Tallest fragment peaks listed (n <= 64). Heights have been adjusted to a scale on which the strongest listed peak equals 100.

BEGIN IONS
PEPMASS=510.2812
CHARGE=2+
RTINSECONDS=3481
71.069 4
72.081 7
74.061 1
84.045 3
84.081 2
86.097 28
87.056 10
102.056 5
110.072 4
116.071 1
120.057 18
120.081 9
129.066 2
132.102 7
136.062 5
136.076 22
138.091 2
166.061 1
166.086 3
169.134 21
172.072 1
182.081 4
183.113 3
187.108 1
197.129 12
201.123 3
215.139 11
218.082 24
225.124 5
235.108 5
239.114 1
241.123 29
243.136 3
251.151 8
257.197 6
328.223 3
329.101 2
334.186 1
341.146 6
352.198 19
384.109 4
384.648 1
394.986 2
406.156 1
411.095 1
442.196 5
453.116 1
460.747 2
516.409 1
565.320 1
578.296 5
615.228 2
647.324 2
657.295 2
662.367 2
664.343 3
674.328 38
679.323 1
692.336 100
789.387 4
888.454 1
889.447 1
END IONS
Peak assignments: 132.102 is y1 +I; 328.223 is y3 +PV; 251.151 is b2 +IH; 352.198 is b3 +T; 578.296 is b5 +PE; 692.336 is b6 +N; 789.387 is b7 +P; 888.454 is b8 +V; 889.447 is y8-NH3; 334.186 is b3-H2O; 674.328 is b6-H2O; 664.343 is a6; 169.134 is PV-CO internal; 197.129 is PV internal; 239.114 is HT internal; 341.146 is PEN internal; 442.196 is TPEN internal; 72.081 is Imm-V; 74.061 is Imm-T; 84.045 is Imm-E-H2O; 86.097 is Imm-L/I; 87.056 is Imm-N; 102.056 is Imm-E; 110.072 is Imm-H
ID: IHTPENPVI (confidence 0.99)
Precursor mass error: +3.0 ppm | Share of listed intensity explained: 61% | Cleavages seen: 6 of 8 | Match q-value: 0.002 | Protein's organism: Homo sapiens | Residues the ladder does not order: I1-H2, P4-E5

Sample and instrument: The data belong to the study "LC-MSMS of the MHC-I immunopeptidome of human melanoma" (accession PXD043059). Sample: Homo sapiens. The sample: extract: MHC class I immunoprecipitated peptides. Digestion: none; peptides measured without protease treatment. MS used: orbitrap.